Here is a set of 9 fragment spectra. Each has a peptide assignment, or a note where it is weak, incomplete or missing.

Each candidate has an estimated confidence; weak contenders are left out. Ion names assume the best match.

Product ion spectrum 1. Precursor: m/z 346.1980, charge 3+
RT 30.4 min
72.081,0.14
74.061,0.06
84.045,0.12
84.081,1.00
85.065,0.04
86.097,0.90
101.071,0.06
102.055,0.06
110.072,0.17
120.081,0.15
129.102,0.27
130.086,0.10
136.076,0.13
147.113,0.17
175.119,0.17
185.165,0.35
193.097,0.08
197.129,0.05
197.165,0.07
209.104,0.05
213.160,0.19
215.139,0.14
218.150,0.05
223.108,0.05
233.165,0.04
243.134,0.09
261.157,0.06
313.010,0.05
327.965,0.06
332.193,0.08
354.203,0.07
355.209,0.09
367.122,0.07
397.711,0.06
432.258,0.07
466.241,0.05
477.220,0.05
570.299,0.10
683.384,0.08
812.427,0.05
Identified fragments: no ion series assigned
Match: no reliable match

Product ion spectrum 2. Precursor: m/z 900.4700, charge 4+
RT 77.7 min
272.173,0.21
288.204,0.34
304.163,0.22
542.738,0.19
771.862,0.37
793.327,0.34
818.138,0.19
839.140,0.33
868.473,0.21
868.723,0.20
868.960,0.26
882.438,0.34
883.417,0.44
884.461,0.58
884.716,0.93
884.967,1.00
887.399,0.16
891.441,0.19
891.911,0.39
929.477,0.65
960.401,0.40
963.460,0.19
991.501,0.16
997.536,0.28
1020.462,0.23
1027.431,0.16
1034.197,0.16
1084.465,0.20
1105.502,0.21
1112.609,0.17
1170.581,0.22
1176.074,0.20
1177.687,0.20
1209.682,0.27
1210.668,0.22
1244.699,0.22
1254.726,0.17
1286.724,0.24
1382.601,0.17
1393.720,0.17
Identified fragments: no ion series assigned
Match: no confident match

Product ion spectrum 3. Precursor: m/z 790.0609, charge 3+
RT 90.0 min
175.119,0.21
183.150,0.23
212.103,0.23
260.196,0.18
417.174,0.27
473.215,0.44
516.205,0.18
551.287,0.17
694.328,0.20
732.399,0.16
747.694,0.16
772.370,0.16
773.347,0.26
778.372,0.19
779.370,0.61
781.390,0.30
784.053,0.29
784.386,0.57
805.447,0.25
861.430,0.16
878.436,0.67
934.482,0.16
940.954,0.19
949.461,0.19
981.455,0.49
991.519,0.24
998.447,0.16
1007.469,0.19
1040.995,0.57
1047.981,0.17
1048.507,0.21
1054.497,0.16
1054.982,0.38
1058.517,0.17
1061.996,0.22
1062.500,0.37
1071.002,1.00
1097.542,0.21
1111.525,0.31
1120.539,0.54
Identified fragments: no ion series assigned
Match: no reliable match

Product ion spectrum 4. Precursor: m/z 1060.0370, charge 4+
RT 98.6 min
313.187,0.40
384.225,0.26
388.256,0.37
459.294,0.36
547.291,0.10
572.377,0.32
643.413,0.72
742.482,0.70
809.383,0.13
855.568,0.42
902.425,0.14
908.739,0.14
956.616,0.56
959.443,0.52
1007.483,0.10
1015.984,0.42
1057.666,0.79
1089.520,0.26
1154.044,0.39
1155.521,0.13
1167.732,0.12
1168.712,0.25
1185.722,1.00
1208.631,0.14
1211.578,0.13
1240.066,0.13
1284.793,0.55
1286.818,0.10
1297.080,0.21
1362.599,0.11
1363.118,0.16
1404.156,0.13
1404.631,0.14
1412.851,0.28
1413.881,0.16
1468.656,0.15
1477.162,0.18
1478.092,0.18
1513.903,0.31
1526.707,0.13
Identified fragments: 388.256: y4+ | 459.294: y5+ | 572.377: y6+ | 643.413: y7+ | 742.482: y8+ | 855.568: y9+ | 956.616: y10+ | 1057.666: y11+ | 1185.722: y12+ | 1284.793: y13+ | 1412.851: y14+ | 1513.903: y15+ | 313.187: b3+ | 384.225: b4+ | 547.291: b5+ | 809.383: b14++ | 959.443: b17++ | 1015.984: b18++ | 1089.520: b19++ | 1154.044: b20++ | 1240.066: b22++ | 1297.080: b23++ | 1362.599: b24++ | 908.739: b24+++ | 1477.162: b26++ | 1526.707: b27++ | 1007.483: b18-NH3++ | 1404.631: b25-NH3++ | 1468.656: b26-NH3++
Match: AIQAYGM(ox)KPHDIFEANDLFEN(deam)GNMTQVQTTLVALAGLAK - probable, 85%; alternatively other - unlikely, 15%

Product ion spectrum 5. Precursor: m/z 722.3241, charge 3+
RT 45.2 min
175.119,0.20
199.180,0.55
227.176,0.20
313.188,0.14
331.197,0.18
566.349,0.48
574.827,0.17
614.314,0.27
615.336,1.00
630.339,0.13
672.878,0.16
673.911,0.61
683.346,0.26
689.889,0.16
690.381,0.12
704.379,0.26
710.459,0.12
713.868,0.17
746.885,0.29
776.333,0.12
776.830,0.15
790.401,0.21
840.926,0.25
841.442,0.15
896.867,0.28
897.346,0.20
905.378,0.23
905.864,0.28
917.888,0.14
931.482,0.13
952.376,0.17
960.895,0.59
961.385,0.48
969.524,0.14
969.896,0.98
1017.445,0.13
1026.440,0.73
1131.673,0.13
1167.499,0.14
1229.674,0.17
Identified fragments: 331.197: y3+ | 614.314: y6+ | 776.830: y14++ | 905.378: y16++ | 969.896: y17++ | 1026.440: y18++ | 227.176: b2+ | 776.333: b13++ | 917.888: b16++ | 313.188: y3-H2O+ | 896.867: y16-NH3++ | 960.895: y17-H2O++ | 961.385: y17-NH3++ | 1017.445: y18-H2O++ | 199.180: a2+
Match: ILEQEEEEEQAGKPGEPSK + a calcium ion in place of two protons (+37.947 Da) (site open) - possible, 40%; alternatively other - possible, 60%

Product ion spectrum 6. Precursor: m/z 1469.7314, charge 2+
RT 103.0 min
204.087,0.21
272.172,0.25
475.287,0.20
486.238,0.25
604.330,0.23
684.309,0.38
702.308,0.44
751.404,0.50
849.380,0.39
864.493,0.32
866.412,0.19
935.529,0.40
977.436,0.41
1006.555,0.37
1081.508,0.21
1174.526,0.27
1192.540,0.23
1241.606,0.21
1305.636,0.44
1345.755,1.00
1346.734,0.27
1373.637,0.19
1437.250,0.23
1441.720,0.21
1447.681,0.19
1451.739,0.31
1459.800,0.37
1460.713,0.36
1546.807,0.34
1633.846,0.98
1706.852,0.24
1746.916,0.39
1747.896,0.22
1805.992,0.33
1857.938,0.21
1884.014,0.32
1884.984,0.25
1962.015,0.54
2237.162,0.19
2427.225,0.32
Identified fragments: 475.287: y4+ | 604.330: y5+ | 751.404: y6+ | 864.493: y7+ | 935.529: y8+ | 1006.555: y9+ | 1345.755: y12+ | 1459.800: y13+ | 1546.807: y14+ | 1633.846: y15+ | 1746.916: y16+ | 1962.015: y18+ | 2237.162: y20+ | 486.238: b4+ | 702.308: b6+ | 849.380: b7+ | 977.436: b8+ | 1192.540: b10+ | 1305.636: b11+ | 1857.938: y17-NH3+ | 684.309: b6-H2O+ | 1174.526: b10-H2O+ | 1460.713: precursor-H2O++
Match: (cam)-SPLMSEFQSQISSNPELAAIFESIQK - likely, 65%; alternatively SPLM(cam)SEFQSQISSNPELAAIFESIQK - unlikely, 5%; alternatively other - unlikely, 30%

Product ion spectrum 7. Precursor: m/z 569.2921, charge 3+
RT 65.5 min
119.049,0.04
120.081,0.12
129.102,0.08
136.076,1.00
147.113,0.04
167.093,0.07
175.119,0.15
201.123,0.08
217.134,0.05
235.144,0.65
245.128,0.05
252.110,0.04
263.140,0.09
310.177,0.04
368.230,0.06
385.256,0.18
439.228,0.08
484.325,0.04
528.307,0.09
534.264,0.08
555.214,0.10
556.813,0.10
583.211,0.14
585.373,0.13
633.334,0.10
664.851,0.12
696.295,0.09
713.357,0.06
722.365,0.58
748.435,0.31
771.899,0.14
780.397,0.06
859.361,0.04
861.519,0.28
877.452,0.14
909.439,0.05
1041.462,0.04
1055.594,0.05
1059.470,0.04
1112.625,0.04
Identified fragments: 175.119: y1+ | 385.256: y3+ | 484.325: y4+ | 585.373: y5+ | 748.435: y6+ | 861.519: y7+ | 1055.594: y8+ | 528.307: y8++ | 1112.625: y9+ | 556.813: y9++ | 664.851: y11++ | 722.365: y12++ | 771.899: y13++ | 263.140: b2+ | 368.230: y3-NH3+ | 713.357: y12-H2O++ | 245.128: b2-H2O+ | 235.144: a2+ | 201.123: TV internal | 252.110: GH(cam) internal | 136.076: imm Y
Match: YVDSEGH(cam)LYTVPIR - probable, 90%

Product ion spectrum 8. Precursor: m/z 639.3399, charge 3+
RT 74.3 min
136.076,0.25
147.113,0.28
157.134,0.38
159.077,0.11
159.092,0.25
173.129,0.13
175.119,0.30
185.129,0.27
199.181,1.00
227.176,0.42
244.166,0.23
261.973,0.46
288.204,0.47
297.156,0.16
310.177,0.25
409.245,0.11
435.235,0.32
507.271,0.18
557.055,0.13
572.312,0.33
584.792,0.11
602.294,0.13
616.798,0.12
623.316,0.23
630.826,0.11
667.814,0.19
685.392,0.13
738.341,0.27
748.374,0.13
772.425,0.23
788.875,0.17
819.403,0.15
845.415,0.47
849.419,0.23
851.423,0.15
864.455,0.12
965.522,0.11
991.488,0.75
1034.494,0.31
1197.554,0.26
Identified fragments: 147.113: y1+ | 819.403: y7+ | 1034.494: y9+ | 1197.554: y10+ | 667.814: y11++ | 788.875: y13++ | 845.415: y14++ | 227.176: b2+ | 199.181: a2+ | 136.076: imm Y | 159.092: imm W
Match: LIILEHYSQASE(cam)WAAK - likely, 70%; alternatively other - unlikely, 30%

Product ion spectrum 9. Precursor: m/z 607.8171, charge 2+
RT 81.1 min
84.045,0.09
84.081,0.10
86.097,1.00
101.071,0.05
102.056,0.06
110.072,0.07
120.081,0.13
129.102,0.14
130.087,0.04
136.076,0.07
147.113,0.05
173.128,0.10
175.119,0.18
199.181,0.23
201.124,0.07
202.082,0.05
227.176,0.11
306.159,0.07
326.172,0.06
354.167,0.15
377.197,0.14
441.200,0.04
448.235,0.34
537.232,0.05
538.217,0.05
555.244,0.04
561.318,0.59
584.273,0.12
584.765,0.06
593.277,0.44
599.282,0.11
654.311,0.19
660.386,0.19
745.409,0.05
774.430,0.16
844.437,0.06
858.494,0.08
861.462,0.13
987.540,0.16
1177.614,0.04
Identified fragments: 175.119: y1+ | 306.159: y2+ | 377.197: y3+ | 448.235: y4+ | 561.318: y5+ | 660.386: y6+ | 774.430: y7+ | 861.462: y8+ | 354.167: b3+ | 441.200: b4+ | 555.244: b5+ | 654.311: b6+ | 844.437: y8-NH3+ | 537.232: b5-H2O+ | 538.217: b5-NH3+ | 102.056: a1+ | 326.172: a3+ | 173.128: LS-CO internal | 201.124: LS internal | 202.082: SN internal | 84.045: imm E-H2O | 86.097: imm L/I
Match: EE(-h2o)LSNVLAAMR - possible, 45%; alternatively E(-h2o)ELSNVLAAMR - possible, 45%

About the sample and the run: The biological source of the sample is Homo sapiens. For digestion, trypsin was used. Fragmentation by HCD; spectra measured on Q Exactive HF.